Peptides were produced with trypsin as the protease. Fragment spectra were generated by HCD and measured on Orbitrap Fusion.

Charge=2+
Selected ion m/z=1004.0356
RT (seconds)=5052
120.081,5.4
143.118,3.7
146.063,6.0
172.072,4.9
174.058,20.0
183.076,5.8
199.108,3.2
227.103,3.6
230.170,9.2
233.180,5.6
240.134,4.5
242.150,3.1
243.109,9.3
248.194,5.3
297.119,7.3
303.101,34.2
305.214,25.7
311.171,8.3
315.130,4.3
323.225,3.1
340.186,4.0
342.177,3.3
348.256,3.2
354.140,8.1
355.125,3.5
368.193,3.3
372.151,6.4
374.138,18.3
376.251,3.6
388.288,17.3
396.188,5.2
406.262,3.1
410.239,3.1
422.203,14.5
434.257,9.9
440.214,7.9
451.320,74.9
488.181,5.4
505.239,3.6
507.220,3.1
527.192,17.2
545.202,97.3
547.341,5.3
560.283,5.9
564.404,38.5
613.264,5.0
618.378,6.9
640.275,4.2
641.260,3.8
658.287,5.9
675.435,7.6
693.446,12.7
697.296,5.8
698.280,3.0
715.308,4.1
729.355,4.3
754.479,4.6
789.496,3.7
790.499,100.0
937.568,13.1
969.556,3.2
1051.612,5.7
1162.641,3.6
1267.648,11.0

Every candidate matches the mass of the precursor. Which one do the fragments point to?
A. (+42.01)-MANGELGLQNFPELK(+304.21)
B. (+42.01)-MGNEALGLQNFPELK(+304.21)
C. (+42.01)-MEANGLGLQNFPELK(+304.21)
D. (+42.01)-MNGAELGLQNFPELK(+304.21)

C fits best.

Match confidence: 90%
Labelled peaks: {"imm(F)": 120.08, "a1+": 146.06, "internal NG": 172.07, "b1+": 174.06, "internal PE-CO": 199.11, "internal PE": 227.10, "internal LQ": 242.15, "internal QN": 243.11, "internal EAN-H2O": 297.12, "b2+": 303.10, "tag ion": 305.21, "internal EAN": 315.13, "internal PEL": 340.19, "internal NGLG": 342.18, "internal EANG": 372.15, "b3+": 374.14, "y1+": 451.32, "b4+": 488.18, "b5-H2O+": 527.19, "b5+": 545.20, "y2+": 564.40, "b6-H2O+": 640.28, "b6-NH3+": 641.26, "b6+": 658.29, "y3-H2O+": 675.44, "y3+": 693.45, "b7-H2O+": 697.30, "b7-NH3+": 698.28, "b7+": 715.31, "y4+": 790.50, "y5+": 937.57, "y6+": 1051.61, "y7-NH3+": 1162.64}